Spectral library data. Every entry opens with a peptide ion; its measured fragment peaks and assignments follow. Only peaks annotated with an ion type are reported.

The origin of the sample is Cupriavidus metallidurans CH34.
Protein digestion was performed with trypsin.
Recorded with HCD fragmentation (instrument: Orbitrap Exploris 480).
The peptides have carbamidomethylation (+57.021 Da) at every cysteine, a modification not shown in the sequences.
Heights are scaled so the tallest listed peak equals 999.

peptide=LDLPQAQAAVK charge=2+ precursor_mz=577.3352
- 129.10 | 327 y1-H2O
- 130.09 | 130 y1-NH3
- 147.11 | 306 y1
- 198.12 | 89 PQ-CO internal
- 200.10 | 69 QA internal
- 201.12 | 228 a2
- 226.12 | 387 PQ internal
- 229.12 | 715 b2
- 246.18 | 95 y2
- 297.16 | 195 PQA internal
- 317.22 | 107 y3
- 342.18 | 71 AQAA internal
- 388.26 | 126 y4
- 398.22 | 206 y8-NH3²⁺
- 406.73 | 964 y8²⁺
- 425.21 | 188 PQAQ internal
- 463.28 | 54 y9²⁺
- 496.25 | 121 PQAQA internal
- 516.31 | 74 y5
- 567.29 | 234 PQAQAA internal
- 587.35 | 487 y6
- 698.38 | 139 y7-NH3
- 715.41 | 306 y7
- 812.46 | 999 y8
- 1040.57 | 70 y10
Match probability: 0.99

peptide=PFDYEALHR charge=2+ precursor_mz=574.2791
- 120.08 | 314 imm. F
- 136.08 | 198 imm. Y
- 157.13 | 42 AL-CO internal
- 158.09 | 65 y1-NH3
- 175.12 | 461 y1
- 185.13 | 49 AL internal
- 217.13 | 949 a2
- 245.13 | 187 b2
- 295.15 | 105 y2-NH3
- 312.18 | 97 y2
- 360.16 | 375 b3
- 425.26 | 65 y3
- 496.30 | 309 y4
- 525.76 | 38 y8²⁺
- 625.34 | 219 y5
- 771.39 | 43 y6-NH3
- 788.40 | 589 y6
- 886.41 | 114 y7-NH3
- 903.43 | 999 y7
- 1050.50 | 705 y8
Match probability: 0.99